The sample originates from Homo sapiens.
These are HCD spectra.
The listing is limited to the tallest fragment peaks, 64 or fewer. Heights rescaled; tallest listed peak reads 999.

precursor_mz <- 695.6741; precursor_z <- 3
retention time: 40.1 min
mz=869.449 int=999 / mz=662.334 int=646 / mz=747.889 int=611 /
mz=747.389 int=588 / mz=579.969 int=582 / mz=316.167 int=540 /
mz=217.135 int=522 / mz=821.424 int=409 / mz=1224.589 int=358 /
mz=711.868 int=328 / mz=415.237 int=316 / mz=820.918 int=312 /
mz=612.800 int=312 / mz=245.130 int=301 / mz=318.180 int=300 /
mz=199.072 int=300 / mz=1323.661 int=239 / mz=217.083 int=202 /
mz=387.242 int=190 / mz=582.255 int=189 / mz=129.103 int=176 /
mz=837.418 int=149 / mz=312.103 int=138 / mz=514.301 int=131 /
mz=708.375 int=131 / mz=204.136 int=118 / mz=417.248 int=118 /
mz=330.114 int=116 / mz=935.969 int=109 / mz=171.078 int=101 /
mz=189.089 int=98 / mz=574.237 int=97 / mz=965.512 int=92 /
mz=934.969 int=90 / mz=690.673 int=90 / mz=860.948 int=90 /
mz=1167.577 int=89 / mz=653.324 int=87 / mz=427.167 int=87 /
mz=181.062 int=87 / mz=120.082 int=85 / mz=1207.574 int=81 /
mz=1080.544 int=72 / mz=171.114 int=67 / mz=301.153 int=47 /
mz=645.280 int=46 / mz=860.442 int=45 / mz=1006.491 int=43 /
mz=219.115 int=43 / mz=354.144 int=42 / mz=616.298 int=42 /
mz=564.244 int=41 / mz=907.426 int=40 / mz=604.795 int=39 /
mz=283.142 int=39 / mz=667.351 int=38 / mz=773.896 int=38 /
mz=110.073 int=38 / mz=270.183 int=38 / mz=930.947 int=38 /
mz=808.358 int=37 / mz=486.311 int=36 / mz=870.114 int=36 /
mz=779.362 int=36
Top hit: ESMPFAVVGSDKEYQVNGK (confidence 99%)
Formula: C91H141N23O31S | Precursor mass error: +5.8 ppm | Matched intensity: 86% | Taxon: Homo sapiens | Precursor neutral mass: 2084.000 Da
Matched peaks: 204.136 is y2; 318.180 is y3; 417.248 is y4; 708.375 is y6; 837.418 is y7; 965.512 is y8; 1080.544 is y9; 1167.577 is y10; 1224.589 is y11; 612.800 is y11(2+); 1323.661 is y12; 662.334 is y12(2+); 711.868 is y13(2+); 747.389 is y14(2+); 820.918 is y15(2+); 869.449 is y16(2+); 579.969 is y16(3+); 934.969 is y17(2+); 217.083 is b2; 129.103 is y1-18; 301.153 is y3-17; 1207.574 is y11-17; 653.324 is y12-18(2+); 860.442 is y16-18(2+); 199.072 is b2-18; 330.114 is b3-18; 427.167 is b4-18; 574.237 is b5-18; 645.280 is b6-18; 616.298 is b12-17(2+); 189.089 is a2; 171.114 is internal AV; 217.135 is internal PF-28; 219.115 is internal FA; 245.130 is internal PF; 270.183 is internal AVV; 316.167 is internal PFA; 415.237 is internal PFAV; 120.082 is imm. F; 747.889 is y14(2+) 13C; 821.424 is y15(2+) 13C; 860.948 is y16-18(2+) 13C